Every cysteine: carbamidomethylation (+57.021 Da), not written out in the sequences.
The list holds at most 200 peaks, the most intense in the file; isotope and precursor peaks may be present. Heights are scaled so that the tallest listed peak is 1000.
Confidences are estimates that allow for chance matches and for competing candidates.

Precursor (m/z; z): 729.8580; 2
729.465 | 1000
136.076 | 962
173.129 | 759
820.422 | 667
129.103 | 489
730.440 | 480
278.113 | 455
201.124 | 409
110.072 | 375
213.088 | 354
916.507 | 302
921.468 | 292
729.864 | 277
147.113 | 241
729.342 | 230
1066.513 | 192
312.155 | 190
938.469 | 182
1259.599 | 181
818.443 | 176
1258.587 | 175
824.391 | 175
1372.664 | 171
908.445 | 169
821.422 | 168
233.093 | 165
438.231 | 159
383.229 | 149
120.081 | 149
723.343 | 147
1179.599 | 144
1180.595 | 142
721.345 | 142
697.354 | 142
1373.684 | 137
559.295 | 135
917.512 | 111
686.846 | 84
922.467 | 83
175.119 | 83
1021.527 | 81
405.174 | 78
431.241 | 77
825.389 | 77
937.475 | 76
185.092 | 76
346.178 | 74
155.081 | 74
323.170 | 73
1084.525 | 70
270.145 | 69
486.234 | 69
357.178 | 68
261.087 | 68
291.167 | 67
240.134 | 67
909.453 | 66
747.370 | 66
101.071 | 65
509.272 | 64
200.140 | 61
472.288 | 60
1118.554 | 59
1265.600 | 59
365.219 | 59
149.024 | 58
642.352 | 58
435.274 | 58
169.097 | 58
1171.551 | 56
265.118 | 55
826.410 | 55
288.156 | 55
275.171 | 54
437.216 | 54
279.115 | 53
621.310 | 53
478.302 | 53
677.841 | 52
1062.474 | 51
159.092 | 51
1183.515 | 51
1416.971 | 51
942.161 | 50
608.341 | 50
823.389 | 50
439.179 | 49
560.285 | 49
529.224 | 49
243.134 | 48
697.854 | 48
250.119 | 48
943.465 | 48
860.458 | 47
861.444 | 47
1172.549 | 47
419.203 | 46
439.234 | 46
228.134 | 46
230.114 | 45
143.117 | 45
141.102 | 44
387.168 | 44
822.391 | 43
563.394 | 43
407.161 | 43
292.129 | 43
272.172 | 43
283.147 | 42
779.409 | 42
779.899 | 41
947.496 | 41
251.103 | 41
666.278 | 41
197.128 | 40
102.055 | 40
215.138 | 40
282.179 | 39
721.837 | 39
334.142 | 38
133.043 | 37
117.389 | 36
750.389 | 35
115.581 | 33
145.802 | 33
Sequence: SLSSYTPDVAFGSK
Est. probability: 0.99
Close rivals: n/a
Molecular formula: C65H99N15O23
Calculated monoisotopic mass: 1457.7038 Da
Bond coverage: 10 of 13
Protein match: Sentrin-specific protease 1 (SENP1, Q9P0U3)
Protein's organism: Homo sapiens
Residues the ladder does not order: S1-L2, P7-D8, G12-S13
Labelled peaks:
mz,ion
120.08,immonium F
129.10,y1-H2O+
136.08,immonium Y
147.11,y1+
173.13,a2+
201.12,b2+
270.15,b3-H2O+
288.16,b3+
291.17,y3+
292.13,internal FGS
312.16,internal PDV
357.18,b4-H2O+
438.23,y4+
439.23,y4+ iso1
509.27,y5+
608.34,y6+
677.84,y13-NH3++
721.35,precursor-NH3++
729.86,precursor++
820.42,y8+
821.42,y8+ iso1
921.47,y9+
922.47,y9+ iso1
1066.51,y10-H2O+
1084.53,y10+
1171.55,y11+
1172.55,y11+ iso1
1258.59,y12+
1259.60,y12+ iso1

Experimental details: The biological material was derived from Homo sapiens. The sample: run type: fraction series; strain: MHCC97H; material: cells; health: hepatocellular carcinoma; method: Q Exactive, data-dependent LC-MS/MS; fraction: fraction 6. Fragmentation used: HCD.